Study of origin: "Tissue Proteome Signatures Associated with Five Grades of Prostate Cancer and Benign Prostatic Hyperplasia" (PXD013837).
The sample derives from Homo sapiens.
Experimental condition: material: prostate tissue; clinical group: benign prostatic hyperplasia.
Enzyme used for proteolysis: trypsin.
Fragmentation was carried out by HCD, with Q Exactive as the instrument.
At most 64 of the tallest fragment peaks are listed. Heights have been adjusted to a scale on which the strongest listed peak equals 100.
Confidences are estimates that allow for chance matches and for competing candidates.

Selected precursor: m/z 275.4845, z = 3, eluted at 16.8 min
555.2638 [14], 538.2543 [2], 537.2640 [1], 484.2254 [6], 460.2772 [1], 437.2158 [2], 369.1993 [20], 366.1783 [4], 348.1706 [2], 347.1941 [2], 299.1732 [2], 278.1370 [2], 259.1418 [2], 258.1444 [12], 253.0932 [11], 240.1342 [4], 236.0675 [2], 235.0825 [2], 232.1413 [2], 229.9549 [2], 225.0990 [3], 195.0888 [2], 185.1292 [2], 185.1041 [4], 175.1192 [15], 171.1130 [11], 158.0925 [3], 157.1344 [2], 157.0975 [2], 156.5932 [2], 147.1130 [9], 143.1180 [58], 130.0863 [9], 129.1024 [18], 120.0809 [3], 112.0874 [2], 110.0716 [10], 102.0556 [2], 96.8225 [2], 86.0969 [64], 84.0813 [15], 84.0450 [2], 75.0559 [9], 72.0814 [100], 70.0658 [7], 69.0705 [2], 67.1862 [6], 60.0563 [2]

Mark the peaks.
72.0814  imm V
86.0969  imm L/I
143.1180  GI-CO internal
369.1993  y3+
129.1024  a2+
175.1192  y1+
555.2638  y5+
171.1130  GI internal
110.0716  imm H
484.2254  y4+
185.1041  y3++
158.0925  y1-NH3+
157.0975  b2+
278.1370  y5++
157.1344  IA-CO internal
112.0874  imm R-NH3
156.5932  y2++
195.0888  GH internal
185.1292  IA internal

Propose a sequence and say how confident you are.
VGIADGHR, near certain, 99%

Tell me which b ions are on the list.
b2.

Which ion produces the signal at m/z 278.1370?
m/z 278.1370 represents y5++, namely the last 5 residues (ADGHR), charge 2+.